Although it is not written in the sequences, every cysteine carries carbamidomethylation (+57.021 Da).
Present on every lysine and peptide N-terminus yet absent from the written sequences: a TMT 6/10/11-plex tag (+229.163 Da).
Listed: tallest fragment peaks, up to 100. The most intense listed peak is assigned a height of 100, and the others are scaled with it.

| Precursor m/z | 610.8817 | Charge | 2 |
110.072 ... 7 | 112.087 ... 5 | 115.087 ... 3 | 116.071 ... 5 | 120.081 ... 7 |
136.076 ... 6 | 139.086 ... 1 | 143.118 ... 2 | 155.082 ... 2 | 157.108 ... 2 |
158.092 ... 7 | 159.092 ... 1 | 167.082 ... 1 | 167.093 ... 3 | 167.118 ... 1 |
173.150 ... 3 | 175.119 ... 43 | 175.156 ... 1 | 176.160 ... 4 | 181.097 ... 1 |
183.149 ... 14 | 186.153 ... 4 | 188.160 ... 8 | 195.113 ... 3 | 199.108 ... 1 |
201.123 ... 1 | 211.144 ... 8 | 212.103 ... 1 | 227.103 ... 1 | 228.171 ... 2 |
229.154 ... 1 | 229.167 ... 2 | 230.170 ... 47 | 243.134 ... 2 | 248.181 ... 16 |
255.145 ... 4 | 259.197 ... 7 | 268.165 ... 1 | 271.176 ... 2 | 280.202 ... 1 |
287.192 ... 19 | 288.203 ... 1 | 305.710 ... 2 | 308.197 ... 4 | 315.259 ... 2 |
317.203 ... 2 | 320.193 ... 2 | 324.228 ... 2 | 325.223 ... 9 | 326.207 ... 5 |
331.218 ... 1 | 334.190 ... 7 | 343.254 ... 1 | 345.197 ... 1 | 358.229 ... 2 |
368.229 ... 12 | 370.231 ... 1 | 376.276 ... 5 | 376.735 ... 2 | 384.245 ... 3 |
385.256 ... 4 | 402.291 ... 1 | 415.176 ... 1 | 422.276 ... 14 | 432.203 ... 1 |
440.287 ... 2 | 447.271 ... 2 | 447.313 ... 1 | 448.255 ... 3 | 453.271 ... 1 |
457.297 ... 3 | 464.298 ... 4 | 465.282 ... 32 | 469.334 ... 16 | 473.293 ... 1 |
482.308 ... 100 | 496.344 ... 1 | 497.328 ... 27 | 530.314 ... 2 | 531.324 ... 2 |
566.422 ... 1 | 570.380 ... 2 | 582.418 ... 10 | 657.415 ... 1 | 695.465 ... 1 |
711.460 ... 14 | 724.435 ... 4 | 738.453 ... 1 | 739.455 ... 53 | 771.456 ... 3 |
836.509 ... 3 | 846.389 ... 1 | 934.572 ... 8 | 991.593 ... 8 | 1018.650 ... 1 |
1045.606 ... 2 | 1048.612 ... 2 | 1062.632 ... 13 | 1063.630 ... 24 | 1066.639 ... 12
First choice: GPILEPPIR - secure, 99%
PTMs: only the fixed ones
Precursor error: -0.2 ppm
Share of listed intensity explained: 64%
Bond coverage: 7 of 8
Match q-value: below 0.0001
Protein: Uroporphyrinogen decarboxylase (hemE, P16891)
Position in protein: 97-105
Peak assignments: 482.308 (y4) | 739.455 (b5) | 230.170 (whole tag) | 175.119 (y1) | 465.282 (y4-NH3) | 497.328 (b3) | 287.192 (b1) | 469.334 (a3) | 711.460 (a5) | 183.149 (internal-PI-CO) | 368.229 (y3-NH3) | 211.144 (internal-PI) | 934.572 (y8) | 158.092 (y1-NH3) | 259.197 (a1) | 112.087 (Imm-R-NH3) | 308.197 (internal-PPI) | 724.435 (y6) | 385.256 (y3) | 464.298 (y4-H2O) | 384.245 (b2) | 836.509 (b6) | 195.113 (internal-PP) | 271.176 (y2-NH3) | 157.108 (y1-H2O) | 243.134 (internal-LE) | 324.228 (internal-PIL) | 288.203 (y2) | 167.118 (internal-PP-CO) | 453.271 (internal-PILE) | 199.108 (internal-EP-CO) | 227.103 (internal-EP)

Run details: Biological source: Synechococcus elongatus PCC 7942 = FACHB-805. The sample: strain: PCC 7942. Protein cleavage by trypsin. Analysis was carried out on Q Exactive HF.